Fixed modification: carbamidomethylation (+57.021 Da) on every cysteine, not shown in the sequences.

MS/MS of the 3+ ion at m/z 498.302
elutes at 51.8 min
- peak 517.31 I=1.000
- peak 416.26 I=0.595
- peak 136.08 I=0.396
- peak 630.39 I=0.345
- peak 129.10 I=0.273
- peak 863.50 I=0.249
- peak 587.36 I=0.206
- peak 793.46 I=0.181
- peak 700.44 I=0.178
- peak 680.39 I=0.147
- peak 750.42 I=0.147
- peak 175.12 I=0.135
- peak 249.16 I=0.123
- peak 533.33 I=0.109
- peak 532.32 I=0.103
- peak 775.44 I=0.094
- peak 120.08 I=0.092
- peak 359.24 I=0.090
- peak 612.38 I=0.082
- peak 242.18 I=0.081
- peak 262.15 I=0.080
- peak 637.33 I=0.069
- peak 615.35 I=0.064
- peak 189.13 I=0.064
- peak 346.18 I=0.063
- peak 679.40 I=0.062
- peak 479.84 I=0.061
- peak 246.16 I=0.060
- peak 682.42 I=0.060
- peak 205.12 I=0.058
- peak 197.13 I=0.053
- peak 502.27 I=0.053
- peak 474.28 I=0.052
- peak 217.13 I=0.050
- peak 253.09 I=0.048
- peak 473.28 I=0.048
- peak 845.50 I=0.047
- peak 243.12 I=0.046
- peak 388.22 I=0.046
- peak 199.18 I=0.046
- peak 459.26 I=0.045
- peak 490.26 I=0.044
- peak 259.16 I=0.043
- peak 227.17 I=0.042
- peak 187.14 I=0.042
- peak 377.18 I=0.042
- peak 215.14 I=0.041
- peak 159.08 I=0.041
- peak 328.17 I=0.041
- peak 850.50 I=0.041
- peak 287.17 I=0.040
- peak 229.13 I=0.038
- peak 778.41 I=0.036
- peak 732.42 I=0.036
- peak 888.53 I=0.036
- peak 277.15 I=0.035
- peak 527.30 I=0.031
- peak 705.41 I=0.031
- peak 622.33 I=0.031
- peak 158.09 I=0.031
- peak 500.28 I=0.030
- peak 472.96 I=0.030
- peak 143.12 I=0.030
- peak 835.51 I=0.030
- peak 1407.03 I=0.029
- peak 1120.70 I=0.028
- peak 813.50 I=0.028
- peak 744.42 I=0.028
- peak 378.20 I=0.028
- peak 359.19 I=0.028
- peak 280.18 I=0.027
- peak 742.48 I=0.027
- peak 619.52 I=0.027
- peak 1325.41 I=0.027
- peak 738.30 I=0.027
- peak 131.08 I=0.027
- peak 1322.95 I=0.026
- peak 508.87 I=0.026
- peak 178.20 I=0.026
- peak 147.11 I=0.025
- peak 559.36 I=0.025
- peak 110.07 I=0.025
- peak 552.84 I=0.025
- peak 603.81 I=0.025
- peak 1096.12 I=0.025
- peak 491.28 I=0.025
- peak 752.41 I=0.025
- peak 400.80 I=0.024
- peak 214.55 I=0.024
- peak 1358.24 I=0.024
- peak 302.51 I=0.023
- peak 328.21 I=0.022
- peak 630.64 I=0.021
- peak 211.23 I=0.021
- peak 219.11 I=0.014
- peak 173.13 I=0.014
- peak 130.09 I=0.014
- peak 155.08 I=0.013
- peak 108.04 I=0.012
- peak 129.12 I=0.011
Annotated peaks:
175.12,y1
246.16,y2
359.24,y3
416.26,y4
517.31,y5
259.16,y5^2
630.39,y6
793.46,y7
242.18,b2
474.28,b4
587.36,b5
700.44,b6
863.50,b7
158.09,y1-NH3
229.13,y2-NH3
500.28,y5-NH3
612.38,y6-H2O
775.44,y7-H2O
388.22,y7-H2O^2
888.53,y8-H2O
845.50,b7-H2O
835.51,a7
131.08,internal TG-CO
159.08,internal TG
187.14,internal TL-CO
197.13,internal TL-H2O
199.18,internal LL-CO
215.14,internal TL
227.17,internal LL
249.16,internal LY-CO
277.15,internal LY
328.17,internal MTL-H2O
346.18,internal MTL
378.20,internal YLT
459.26,internal MTLL
491.28,internal TLLY
136.08,Imm-Y
Sequence: IKMTLLYLTGLAR, secure
PTMs: none
Calculated monoisotopic mass: 1491.8847 Da
Matched intensity: 63%
Order not shown by the fragments: I1-K2, M3-T4

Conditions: Sample conditions: run type: standard. Note that fragmentation was by HCD. No biological sample was used; the peptides were synthesised.